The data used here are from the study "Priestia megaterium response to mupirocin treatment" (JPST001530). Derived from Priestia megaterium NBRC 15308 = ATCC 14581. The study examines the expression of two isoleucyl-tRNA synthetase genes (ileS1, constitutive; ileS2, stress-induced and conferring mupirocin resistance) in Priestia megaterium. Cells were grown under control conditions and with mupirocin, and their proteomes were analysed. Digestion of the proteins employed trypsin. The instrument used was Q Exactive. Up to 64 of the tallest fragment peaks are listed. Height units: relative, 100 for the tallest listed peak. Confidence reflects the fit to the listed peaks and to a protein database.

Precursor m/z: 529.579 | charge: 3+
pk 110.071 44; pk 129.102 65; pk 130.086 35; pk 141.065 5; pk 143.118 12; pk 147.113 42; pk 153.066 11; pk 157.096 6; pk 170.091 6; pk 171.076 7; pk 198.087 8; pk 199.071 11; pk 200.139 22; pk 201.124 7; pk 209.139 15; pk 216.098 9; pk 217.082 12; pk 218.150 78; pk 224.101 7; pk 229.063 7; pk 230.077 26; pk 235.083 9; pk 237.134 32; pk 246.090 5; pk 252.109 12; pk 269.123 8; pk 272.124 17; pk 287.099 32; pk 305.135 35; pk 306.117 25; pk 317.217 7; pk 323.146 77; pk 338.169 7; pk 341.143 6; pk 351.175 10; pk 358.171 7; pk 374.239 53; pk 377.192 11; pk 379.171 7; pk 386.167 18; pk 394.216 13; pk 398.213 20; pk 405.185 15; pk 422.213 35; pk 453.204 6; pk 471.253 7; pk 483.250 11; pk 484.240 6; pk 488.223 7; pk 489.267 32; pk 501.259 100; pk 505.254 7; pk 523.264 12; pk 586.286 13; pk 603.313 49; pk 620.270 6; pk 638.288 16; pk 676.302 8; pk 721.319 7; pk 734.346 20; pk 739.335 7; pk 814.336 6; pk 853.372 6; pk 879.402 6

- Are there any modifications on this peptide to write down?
  No reportable modification.

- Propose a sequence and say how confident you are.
  ANHVTDTNMNDGVAK (firm)

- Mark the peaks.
  y1 147.113
y2 218.150
y3 317.217
y4 374.239
y5 489.267
y6 603.313
y7 734.346
b3 323.146
b4 422.213
b5 523.264
b6 638.288
b7 739.335
b8 853.372
y1-H2O 129.102
y1-NH3 130.086
y2-H2O 200.139
y2-NH3 201.124
y5-H2O 471.253
y6-NH3 586.286
b3-H2O 305.135
b3-NH3 306.117
b4-NH3 405.185
b5-H2O 505.254
b7-H2O 721.319
a4 394.216
internal GV 157.096
internal TN-H2O 198.087
internal TD-H2O 199.071
internal HV-CO 209.139
internal TN 216.098
internal TD 217.082
internal ND 230.077
internal HV 237.134
internal NM 246.090
internal NH 252.109
internal DGV 272.124
internal NDG 287.099
internal NHV 351.175
internal NDGV 386.167
imm(H) 110.071

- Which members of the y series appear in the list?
  y1, y2, y3, y4, y5, y6 and y7.

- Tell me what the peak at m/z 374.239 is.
  Peak m/z 374.239 -> y4: the last 4 residues (GVAK), charge 1+.